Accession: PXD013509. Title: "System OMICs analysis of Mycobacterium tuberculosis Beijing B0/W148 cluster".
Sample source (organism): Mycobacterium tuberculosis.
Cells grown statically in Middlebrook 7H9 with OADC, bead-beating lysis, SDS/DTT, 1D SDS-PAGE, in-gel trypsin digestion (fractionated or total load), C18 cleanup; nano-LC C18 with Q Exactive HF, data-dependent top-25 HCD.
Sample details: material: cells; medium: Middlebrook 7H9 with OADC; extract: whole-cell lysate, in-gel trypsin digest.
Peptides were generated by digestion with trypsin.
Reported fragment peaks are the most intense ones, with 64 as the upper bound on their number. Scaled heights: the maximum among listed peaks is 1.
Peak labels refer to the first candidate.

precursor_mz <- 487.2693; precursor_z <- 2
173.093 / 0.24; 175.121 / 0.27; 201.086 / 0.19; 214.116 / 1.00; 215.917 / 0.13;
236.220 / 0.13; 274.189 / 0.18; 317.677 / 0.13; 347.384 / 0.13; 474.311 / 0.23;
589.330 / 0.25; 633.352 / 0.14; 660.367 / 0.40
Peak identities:
173.093  a(2)
175.121  y(1)
201.086  b(2)
274.189  y(2)
474.311  y(4)
589.330  y(5)
660.367  y(6)
Proposed peptide: EALADTVVR (0.99)
Modifications: none; Precursor error: +0.0 ppm; Bond coverage: 6 of 8; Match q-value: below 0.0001